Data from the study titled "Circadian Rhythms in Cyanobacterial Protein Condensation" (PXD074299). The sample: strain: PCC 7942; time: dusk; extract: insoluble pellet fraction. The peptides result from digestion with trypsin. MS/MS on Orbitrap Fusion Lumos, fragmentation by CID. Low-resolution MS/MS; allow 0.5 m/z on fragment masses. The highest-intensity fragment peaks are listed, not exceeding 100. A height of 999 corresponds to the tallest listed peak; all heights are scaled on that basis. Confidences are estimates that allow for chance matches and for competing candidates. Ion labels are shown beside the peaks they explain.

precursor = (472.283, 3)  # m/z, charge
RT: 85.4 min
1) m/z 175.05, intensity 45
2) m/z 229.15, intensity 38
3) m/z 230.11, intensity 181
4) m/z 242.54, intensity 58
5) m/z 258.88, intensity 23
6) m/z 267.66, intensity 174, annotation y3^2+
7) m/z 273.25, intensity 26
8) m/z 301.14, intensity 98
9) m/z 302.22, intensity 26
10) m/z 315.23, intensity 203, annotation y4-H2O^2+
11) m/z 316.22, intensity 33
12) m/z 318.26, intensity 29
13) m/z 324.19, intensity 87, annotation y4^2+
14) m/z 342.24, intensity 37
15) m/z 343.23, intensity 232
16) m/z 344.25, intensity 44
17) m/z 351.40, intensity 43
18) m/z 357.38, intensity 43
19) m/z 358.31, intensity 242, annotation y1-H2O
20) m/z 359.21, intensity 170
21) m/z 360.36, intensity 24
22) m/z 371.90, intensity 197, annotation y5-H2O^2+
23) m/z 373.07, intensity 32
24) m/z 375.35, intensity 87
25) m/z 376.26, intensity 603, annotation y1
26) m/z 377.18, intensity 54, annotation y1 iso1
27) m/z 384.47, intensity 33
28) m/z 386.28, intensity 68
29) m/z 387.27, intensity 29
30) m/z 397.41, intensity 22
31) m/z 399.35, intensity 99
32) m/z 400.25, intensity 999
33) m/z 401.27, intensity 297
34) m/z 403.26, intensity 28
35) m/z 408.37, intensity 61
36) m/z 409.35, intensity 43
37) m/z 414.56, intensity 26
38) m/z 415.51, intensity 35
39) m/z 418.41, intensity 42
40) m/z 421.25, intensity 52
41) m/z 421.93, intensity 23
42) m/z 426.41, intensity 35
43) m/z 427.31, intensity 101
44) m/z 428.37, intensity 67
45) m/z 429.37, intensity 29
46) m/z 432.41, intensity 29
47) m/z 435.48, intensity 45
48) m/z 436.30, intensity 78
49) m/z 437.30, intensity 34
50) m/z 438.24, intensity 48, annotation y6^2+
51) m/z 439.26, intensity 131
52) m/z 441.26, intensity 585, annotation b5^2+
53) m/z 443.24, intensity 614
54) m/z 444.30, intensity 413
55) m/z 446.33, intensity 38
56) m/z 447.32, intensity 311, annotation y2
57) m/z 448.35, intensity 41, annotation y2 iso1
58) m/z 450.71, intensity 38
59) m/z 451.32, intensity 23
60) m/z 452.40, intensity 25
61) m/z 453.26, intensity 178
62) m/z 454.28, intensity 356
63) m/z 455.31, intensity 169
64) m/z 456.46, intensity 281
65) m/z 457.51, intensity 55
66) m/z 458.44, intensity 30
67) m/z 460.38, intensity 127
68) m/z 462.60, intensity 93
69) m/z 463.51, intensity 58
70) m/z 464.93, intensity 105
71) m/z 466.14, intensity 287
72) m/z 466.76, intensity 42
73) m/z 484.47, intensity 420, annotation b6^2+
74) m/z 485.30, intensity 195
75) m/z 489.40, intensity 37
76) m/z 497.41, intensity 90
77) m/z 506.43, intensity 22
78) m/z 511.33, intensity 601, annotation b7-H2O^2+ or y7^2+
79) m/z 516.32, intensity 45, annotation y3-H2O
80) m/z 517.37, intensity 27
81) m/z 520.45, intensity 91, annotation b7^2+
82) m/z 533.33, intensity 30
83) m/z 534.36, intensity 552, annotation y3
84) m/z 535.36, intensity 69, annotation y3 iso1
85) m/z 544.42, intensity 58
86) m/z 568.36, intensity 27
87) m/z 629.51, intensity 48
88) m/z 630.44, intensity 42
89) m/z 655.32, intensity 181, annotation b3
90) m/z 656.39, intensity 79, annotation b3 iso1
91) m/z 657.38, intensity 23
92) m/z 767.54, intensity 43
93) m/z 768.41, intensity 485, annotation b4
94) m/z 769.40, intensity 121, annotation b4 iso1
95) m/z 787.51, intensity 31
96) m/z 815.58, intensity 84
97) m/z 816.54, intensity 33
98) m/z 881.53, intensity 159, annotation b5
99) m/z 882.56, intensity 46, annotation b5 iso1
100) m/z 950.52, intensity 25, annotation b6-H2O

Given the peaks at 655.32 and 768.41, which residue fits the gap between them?
The gap amounts to 113.09; the matching residue is leucine or isoleucine (L/I) at residue mass 113.08.

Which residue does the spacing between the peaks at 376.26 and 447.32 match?
The difference is 71.06, which corresponds to alanine (A), residue mass 71.04.

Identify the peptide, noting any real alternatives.
(tmt)-YFDLLSAK(tmt)
Confidence: 0.99
Runners-up: none close

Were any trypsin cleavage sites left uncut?
None.